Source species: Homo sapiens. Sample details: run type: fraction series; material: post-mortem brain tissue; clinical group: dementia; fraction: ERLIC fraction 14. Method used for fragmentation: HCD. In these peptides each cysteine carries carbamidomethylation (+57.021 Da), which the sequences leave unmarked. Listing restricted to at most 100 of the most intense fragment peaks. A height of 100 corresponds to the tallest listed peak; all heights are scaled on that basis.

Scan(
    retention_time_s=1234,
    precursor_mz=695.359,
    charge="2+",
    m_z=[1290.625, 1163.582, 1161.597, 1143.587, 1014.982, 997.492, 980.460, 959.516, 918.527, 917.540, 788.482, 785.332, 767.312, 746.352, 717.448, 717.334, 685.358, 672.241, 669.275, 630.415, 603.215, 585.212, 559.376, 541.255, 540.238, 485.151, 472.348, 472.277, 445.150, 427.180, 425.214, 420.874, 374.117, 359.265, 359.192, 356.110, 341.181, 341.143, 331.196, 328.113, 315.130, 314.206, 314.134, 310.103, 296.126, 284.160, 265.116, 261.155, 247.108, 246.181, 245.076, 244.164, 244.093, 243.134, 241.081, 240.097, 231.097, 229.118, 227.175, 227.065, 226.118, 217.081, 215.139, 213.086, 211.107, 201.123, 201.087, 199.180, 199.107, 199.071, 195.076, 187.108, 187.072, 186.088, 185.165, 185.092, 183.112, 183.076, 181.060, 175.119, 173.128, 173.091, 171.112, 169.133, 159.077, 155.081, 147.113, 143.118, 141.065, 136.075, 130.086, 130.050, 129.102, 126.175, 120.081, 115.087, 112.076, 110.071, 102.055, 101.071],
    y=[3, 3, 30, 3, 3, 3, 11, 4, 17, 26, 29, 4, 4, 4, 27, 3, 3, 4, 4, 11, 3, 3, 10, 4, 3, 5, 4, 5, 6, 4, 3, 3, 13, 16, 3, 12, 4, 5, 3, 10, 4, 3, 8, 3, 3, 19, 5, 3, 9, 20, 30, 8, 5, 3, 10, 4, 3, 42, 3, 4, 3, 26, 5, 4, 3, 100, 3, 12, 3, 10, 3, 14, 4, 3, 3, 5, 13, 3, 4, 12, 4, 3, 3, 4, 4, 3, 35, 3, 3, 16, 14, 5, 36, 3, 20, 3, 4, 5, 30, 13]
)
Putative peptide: VEN(deam)EEASASIIVK
Probability correct: 99%
Modifications: deamidation on N3
Elemental formula: C59H100N14O24
Intensity explained: 47%
Source protein: Dihydropteridine reductase (QDPR, P09417)
Position in protein: 43-55
Taxon: Homo sapiens
Measured neutral mass: 1388.703 Da
Order not fixed by the main ion series: N3-E5
Peak labels: 147.11: y1 | 246.18: y2 | 359.27: y3 | 472.35: y4 | 559.38: y5 | 630.42: y6 | 717.45: y7 | 788.48: y8 | 1161.60: y11 | 1290.63: y12 | 229.12: b2 | 129.10: y1-H2O | 130.09: y1-NH3 | 1143.59: y11-H2O | 211.11: b2-H2O | 201.12: a2 | 314.21: int. SII | 356.11: int. EN(deam)E-H2O | 359.19: int. SASI | 374.12: int. EN(deam)E | 102.06: E immonium